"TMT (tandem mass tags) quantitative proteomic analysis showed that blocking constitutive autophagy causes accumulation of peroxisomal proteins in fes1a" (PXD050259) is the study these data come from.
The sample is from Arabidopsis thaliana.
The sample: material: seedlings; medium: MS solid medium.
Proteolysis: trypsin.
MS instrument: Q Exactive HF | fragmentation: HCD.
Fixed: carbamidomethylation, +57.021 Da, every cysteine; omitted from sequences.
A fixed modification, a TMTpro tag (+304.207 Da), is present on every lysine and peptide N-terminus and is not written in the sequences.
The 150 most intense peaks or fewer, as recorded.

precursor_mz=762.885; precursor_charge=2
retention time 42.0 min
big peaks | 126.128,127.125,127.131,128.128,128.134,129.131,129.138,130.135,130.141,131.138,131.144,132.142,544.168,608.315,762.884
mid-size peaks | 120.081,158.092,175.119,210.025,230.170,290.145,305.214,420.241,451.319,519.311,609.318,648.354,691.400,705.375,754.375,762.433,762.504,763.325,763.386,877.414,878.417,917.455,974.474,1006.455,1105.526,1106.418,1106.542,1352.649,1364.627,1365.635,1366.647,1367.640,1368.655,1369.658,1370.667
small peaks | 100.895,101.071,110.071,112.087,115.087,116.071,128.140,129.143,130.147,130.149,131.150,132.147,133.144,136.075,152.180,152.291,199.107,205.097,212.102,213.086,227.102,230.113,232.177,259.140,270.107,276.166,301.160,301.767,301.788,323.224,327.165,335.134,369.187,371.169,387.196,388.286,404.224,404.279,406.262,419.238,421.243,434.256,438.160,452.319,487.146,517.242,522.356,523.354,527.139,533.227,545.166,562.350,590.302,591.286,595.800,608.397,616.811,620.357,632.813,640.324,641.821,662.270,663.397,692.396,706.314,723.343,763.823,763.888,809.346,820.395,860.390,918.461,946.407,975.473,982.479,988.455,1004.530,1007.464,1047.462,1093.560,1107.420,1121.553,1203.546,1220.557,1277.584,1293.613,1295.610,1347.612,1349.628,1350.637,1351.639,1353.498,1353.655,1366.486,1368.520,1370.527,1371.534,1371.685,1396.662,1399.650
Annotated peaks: 175.119 is y1, 276.166 is y2, 404.224 is y3, 608.315 is y5, 723.343 is y6, 820.395 is y7, 877.414 is y8, 1006.455 is y9, 1105.526 is y10, 420.241 is b1, 519.311 is b2, 648.354 is b3, 705.375 is b4, 917.455 is b6, 974.474 is b7, 1121.553 is b8, 1350.637 is b10, 158.092 is y1-NH3, 259.140 is y2-NH3, 387.196 is y3-NH3, 590.302 is y5-H2O, 591.286 is y5-NH3, 706.314 is y6-NH3, 860.390 is y8-NH3, 988.455 is y9-H2O, 620.357 is a3, 754.375 is precursor-NH3++, 762.884 is precursor++, 205.097 is internal GF, 212.102 is internal QT-H2O, 213.086 is internal PD, 230.113 is internal QT, 270.107 is internal GPD, 101.071 is immonium Q, 112.087 is immonium R-NH3, 120.081 is immonium F, 305.214 is tag ion, 126.128 is tag reporter, 127.125 is tag reporter, 127.131 is tag reporter, 128.128 is tag reporter, 128.134 is tag reporter, 128.140 is tag reporter, 129.131 is tag reporter, 129.138 is tag reporter, 129.143 is tag reporter, 130.135 is tag reporter, 130.141 is tag reporter, 130.147 is tag reporter, 131.138 is tag reporter, 131.144 is tag reporter, 131.150 is tag reporter, 132.142 is tag reporter, 132.147 is tag reporter, 133.144 is tag reporter, 421.243 is b1 isotope, 609.318 is y5 isotope, 763.386 is precursor++ isotope, 763.888 is precursor++ 2nd isotope, 878.417 is y8 isotope, 918.461 is b6 isotope, 975.473 is b7 isotope, 1007.464 is y9 isotope, 1351.639 is b10 isotope, 1352.649 is b10 2nd isotope, 1353.655 is b10 3rd isotope
Possible peptides:
1. DVEGPDGFQTR (99%)
Chemical formula: C59[13C]7H102N16[15N]2O23
Neutral mass: 1523.755 Da
Order not shown by the fragments: none